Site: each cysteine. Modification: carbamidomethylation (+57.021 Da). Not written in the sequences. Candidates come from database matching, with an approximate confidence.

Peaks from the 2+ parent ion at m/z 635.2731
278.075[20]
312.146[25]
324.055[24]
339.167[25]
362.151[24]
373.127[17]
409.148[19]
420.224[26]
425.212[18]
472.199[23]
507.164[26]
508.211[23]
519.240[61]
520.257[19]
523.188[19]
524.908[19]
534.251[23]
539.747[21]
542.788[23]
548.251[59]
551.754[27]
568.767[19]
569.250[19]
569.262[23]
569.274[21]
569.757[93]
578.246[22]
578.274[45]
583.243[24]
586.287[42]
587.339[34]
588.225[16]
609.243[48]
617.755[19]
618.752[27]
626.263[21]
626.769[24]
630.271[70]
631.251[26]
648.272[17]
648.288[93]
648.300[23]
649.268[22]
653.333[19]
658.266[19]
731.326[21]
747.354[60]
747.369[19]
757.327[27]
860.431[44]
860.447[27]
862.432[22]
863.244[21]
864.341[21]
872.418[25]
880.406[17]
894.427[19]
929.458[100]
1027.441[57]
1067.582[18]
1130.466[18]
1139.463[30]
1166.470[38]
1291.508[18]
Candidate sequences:
  NQS(ph)LVEENEK [99%]
Mods: phosphorylation on S3
Formula: C48H81N14O24P
Monoisotopic mass: 1268.5286 Da
Error: +2.4 ppm
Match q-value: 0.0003
Neutral mass: 1268.532 Da
Assignments:
409.15 → int. QS(ph)L
425.21 → b_4-H3PO4
519.24 → y_4
523.19 → b_4
569.25 → y_9-H2O 2+
578.25 → y_9 2+
586.29 → precursor-H3PO4 2+
626.26 → precursor-H2O 2+
626.77 → precursor-NH3 2+
630.27 → y_5-H2O
631.25 → y_5-NH3
648.29 → y_5
653.33 → b_6-H3PO4
747.35 → y_6
860.43 → y_7
929.46 → y_8-H3PO4
1027.44 → y_8

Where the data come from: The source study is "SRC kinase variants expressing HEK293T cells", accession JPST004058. In terms of species, the sample is from Homo sapiens. Sample details: strain: HEK293T; material: cell lysate; extract: TiO2 phosphopeptide enrichment. The sample was digested using trypsin.